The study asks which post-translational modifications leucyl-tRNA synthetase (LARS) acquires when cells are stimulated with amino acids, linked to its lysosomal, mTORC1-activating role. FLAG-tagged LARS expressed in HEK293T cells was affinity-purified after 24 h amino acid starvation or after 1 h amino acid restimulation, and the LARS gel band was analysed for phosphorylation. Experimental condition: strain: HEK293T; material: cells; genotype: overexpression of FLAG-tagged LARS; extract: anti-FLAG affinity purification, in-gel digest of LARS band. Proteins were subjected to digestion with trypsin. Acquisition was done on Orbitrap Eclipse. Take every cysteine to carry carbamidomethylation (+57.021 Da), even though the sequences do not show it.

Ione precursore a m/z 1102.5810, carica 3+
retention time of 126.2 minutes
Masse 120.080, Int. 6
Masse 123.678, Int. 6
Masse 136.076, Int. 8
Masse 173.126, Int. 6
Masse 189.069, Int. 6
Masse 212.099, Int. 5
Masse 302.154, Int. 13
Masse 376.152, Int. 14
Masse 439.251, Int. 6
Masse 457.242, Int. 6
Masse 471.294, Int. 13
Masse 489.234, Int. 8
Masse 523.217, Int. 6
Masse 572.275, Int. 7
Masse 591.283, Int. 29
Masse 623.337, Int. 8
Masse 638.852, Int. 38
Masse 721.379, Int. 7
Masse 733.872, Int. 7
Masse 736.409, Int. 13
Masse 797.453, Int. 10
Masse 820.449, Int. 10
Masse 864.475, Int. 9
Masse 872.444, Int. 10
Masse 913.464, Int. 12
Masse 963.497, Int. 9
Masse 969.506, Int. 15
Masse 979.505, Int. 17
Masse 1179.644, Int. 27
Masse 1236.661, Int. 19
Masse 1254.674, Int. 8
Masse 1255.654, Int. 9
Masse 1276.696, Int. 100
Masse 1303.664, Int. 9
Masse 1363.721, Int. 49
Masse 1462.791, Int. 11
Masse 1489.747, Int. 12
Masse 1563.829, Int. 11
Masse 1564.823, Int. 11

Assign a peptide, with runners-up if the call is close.
- GMLIAHLQDKFPDYLTVSPPIGDLQVFYK | 0.99

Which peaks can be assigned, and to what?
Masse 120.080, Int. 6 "F immonium"
Masse 123.678, Int. 6 "unassigned"
Masse 136.076, Int. 8 "Y immonium"
Masse 173.126, Int. 6 "unassigned"
Masse 189.069, Int. 6 "b2"
Masse 212.099, Int. 5 "unassigned"
Masse 302.154, Int. 13 "b3"
Masse 376.152, Int. 14 "PDY internal"
Masse 439.251, Int. 6 "unassigned"
Masse 457.242, Int. 6 "y3"
Masse 471.294, Int. 13 "unassigned"
Masse 489.234, Int. 8 "PDYL internal"
Masse 523.217, Int. 6 "FPDY internal"
Masse 572.275, Int. 7 "unassigned"
Masse 591.283, Int. 29 "unassigned"
Masse 623.337, Int. 8 "b6"
Masse 638.852, Int. 38 "y11++"
Masse 721.379, Int. 7 "unassigned"
Masse 733.872, Int. 7 "b13++"
Masse 736.409, Int. 13 "b7"
Masse 797.453, Int. 10 "y6"
Masse 820.449, Int. 10 "unassigned"
Masse 864.475, Int. 9 "b8"
Masse 872.444, Int. 10 "unassigned"
Masse 913.464, Int. 12 "b16-H2O++"
Masse 963.497, Int. 9 "b17-NH3++"
Masse 969.506, Int. 15 "y8"
Masse 979.505, Int. 17 "b9"
Masse 1179.644, Int. 27 "y10"
Masse 1236.661, Int. 19 "b11-H2O"
Masse 1254.674, Int. 8 "b11"
Masse 1255.654, Int. 9 "unassigned"
Masse 1276.696, Int. 100 "y11"
Masse 1303.664, Int. 9 "unassigned"
Masse 1363.721, Int. 49 "y12"
Masse 1462.791, Int. 11 "y13"
Masse 1489.747, Int. 12 "unassigned"
Masse 1563.829, Int. 11 "y14"
Masse 1564.823, Int. 11 "y14 iso1"

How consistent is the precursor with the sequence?
Calculation gives m/z 1102.5808, hence an error of +0.2 ppm.

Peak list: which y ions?
y3, y6, y8, y10, y11, y12, y13 and y14.

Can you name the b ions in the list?
b2, b3, b6, b7, b8, b9, b11 and b13.